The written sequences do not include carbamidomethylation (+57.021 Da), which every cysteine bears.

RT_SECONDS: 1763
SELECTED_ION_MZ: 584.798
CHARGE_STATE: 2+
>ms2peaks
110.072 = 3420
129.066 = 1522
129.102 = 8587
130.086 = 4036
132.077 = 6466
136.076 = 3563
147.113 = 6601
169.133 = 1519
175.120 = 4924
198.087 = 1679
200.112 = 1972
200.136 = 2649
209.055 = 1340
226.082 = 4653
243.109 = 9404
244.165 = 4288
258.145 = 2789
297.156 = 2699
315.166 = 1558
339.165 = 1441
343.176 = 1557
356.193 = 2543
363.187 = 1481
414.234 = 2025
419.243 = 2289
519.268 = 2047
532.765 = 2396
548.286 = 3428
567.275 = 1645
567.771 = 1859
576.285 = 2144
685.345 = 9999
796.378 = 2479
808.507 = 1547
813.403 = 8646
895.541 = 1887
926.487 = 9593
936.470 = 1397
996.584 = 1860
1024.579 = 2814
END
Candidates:
  NQLQHELMR [high]
Calculated mass: 1167.5819 Da; Intensity explained: 49%; Backbone bonds with an ion: 6 of 8; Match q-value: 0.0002; Measured neutral mass: 1167.581 Da
Ions assigned: y1+ (175.120) | y3+ (419.243) | y4+ (548.286) | y5+ (685.345) | y5++ (343.176) | y6+ (813.403) | y7+ (926.487) | b2+ (243.109) | b3+ (356.193) | y6-NH3+ (796.378) | y8-NH3++ (519.268) | b2-NH3+ (226.082) | b3-NH3+ (339.165) | p-NH3++ (576.285) | imm H (110.072)

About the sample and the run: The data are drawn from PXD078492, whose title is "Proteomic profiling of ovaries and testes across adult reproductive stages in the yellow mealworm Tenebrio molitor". Organism: Tenebrio molitor. The sample: material: ovary; time: 1 days post-eclosion. Proteolytic enzyme: trypsin. Recorded with HCD fragmentation (instrument: Q Exactive HF).